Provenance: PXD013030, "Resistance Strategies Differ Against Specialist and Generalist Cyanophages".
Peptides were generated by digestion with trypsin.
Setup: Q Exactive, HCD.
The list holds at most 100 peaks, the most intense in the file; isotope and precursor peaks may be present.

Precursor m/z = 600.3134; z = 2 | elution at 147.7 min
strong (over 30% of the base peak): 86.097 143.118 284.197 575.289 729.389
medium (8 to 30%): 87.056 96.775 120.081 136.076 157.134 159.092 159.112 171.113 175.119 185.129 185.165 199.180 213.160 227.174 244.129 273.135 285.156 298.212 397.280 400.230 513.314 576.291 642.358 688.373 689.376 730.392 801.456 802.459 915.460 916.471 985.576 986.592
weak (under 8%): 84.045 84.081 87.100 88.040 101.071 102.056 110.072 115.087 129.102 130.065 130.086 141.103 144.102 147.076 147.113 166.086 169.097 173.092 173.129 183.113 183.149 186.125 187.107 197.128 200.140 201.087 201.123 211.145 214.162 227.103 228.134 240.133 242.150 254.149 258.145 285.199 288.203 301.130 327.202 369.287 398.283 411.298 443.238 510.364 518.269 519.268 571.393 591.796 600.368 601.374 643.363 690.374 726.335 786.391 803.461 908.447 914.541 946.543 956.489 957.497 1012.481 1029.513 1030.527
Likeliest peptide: GLNWSELRPQ
Confidence: confident
Modifications: none
Molecular formula: C53H82N16O16
Theoretical neutral mass: 1198.6095 Da
Mass error: +2.3 ppm
Bonds covered: 8 of 9
Precursor neutral mass: 1198.612 Da
Ion assignments: 147.076 = y1; 244.129 = y2; 400.230 = y3; 513.314 = y4; 642.358 = y5; 729.389 = y6; 915.460 = y7; 1029.513 = y8; 171.113 = b2; 285.156 = b3; 956.489 = b8; 227.103 = y2-NH3; 1012.481 = y8-NH3; 518.269 = b9-H2O(2+); 143.118 = a2; 591.796 = prec-NH3(2+); 84.045 = Imm-E-H2O; 86.097 = Imm-L/I; 87.056 = Imm-N; 101.071 = Imm-Q; 102.056 = Imm-E; 159.092 = Imm-W; 87.100 = Imm-L/I iso1; 643.363 = y5 iso1; 730.392 = y6 iso1; 916.471 = y7 iso1; 957.497 = b8 iso1; 1030.527 = y8 iso1